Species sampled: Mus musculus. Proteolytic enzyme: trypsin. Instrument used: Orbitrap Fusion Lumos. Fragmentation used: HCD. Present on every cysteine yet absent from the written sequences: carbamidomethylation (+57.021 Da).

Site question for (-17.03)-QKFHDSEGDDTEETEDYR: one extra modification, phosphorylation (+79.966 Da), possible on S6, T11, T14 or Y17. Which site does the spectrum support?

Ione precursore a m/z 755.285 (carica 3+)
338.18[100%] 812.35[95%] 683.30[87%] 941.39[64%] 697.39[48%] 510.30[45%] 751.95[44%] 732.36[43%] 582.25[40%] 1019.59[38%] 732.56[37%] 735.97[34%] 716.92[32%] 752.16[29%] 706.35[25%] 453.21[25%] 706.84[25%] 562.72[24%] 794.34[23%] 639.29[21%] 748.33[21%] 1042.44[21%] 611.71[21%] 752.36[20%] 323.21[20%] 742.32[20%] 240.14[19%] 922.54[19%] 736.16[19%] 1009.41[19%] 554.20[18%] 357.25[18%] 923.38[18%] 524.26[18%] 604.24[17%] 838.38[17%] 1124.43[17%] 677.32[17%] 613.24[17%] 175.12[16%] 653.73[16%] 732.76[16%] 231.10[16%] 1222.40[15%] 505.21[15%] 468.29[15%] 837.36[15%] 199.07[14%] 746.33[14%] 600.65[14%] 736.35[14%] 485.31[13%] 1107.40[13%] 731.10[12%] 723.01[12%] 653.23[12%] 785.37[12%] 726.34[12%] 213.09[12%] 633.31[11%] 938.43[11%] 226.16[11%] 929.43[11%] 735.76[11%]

Ion(s) b9 2+ at 554.20, b10 2+ at 611.71 and y8 at 1042.44: match for S6, no match for T11. Checked against y5 at 683.30, y6 at 812.35 and y7 at 941.39: S6 fits, no fit for T14. It is S6, and not Y17, that fits y2 at 338.18, y5 at 683.30 and y6 at 812.35. The site turns out to be S6: (-17.03)-QKFHDS(+79.97)EGDDTEETEDYR.

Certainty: 99%
Labelled peaks: y2 (338.18) | y6 (812.35) | y5 (683.30) | y7 (941.39) | y4 (582.25) | y3 (453.21) | b10-H3PO4 2+ (562.72) | y6-H2O (794.34) | b5 (639.29) | y8 (1042.44) | b10 2+ (611.71) | b2 (240.14) | b9-H3PO4 (1009.41) | b9 2+ (554.20) | y7-H2O (923.38) | b4 (524.26) | b10-H3PO4 (1124.43) | b11-H3PO4 2+ (613.24) | y1 (175.12) | b11-H2O 2+ M+1 (653.73) | internal TE (231.10) | b10 (1222.40) | b9-H3PO4 2+ (505.21) | b7-H3PO4 (837.36) | b9 (1107.40) | b11-H2O 2+ (653.23) | internal TE-H2O (213.09)